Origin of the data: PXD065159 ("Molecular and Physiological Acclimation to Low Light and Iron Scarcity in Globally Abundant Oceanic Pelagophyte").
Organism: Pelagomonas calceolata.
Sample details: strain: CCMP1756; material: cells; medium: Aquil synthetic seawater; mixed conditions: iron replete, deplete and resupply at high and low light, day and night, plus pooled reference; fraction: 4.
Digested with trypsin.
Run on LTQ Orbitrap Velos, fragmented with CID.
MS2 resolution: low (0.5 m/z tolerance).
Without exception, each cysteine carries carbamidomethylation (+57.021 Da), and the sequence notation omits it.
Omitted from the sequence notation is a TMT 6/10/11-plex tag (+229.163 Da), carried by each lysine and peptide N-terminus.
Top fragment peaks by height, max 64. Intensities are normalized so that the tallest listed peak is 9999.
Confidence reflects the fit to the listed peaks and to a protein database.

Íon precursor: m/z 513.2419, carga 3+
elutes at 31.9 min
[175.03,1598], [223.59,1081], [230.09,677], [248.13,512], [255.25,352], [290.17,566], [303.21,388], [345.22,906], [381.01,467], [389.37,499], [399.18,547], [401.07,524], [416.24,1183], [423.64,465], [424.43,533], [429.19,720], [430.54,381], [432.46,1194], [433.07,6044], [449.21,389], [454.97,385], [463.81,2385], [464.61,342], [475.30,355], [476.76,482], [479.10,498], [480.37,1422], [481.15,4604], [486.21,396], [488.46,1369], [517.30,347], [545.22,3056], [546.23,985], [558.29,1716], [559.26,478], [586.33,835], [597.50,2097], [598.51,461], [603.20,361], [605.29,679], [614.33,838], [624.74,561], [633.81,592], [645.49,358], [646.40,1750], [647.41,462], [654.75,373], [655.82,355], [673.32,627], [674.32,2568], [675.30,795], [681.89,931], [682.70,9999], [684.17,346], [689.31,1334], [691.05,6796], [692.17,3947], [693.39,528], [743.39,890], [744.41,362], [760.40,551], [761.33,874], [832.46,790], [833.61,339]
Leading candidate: DAEESAMERDR - confident, 99%
Mods: only the fixed ones
Molecular formula: C57[13C]4H101N18[15N]O25S
Precursor mass error: -0.2 ppm
Intensity explained: 49%
Residues the ladder does not order: M7-E8
Fragment matches: 175.03 y(1), 223.59 y(3)^2, 290.17 y(2), 345.22 b(1), 389.37 y(6)^2, 416.24 b(2), 429.19 y(3)-NH3, 433.07 y(7)^2, 517.30 a(3), 545.22 b(3), 546.23 b(3) 13C, 558.29 y(4)-NH3, 559.26 y(4)-NH3 13C, 597.50 y(10)^2, 624.74 b(9)^2, 674.32 b(4), 675.30 b(4) 13C, 682.70 b(10)^2, 689.31 y(5)-NH3, 761.33 b(5), 832.46 b(6), 833.61 b(6) 13C